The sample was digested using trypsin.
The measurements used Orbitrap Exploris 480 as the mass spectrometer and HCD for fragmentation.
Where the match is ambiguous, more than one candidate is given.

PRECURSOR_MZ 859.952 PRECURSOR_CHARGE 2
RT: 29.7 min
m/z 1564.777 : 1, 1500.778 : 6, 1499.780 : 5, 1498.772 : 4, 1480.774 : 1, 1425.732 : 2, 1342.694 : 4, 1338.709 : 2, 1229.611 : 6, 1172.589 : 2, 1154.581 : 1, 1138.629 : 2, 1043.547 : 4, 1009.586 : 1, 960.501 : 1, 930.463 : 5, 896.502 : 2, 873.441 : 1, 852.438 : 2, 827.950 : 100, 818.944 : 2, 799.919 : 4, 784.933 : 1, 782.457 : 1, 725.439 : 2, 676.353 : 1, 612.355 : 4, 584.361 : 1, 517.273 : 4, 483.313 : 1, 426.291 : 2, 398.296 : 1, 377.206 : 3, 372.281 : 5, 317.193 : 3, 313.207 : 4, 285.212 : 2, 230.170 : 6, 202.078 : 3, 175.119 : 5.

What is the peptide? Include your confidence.
[TMT6plex]-M[Oxidation]IGEIGGGLEAEAAR (confidence 0.99)

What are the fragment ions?
175.119 is y1, 230.170 is cleaved tag, 317.193 is y3, 377.206 is b1, 426.291 is b2-CH4SO, 483.313 is b3-CH4SO, 517.273 is y5, 612.355 is b4-CH4SO, 676.353 is b4, 725.439 is b5-CH4SO, 782.457 is b6-CH4SO, 827.950 is precursor-CH4SO 2+, 873.441 is y9, 896.502 is b8-CH4SO, 930.463 is y10, 960.501 is b8, 1009.586 is b9-CH4SO, 1043.547 is y11, 1138.629 is b10-CH4SO, 1154.581 is y12-H2O, 1172.589 is y12, 1229.611 is y13, 1338.709 is b12-CH4SO, 1342.694 is y14, 1480.774 is b14-CH4SO

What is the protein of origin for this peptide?
Succinate--CoA ligase [ADP-forming] subunit alpha (sucD, A0A1Z3W3T2, Chryseobacterium indologenes), residues 206 to 220; number of other genes with the same peptide: 1.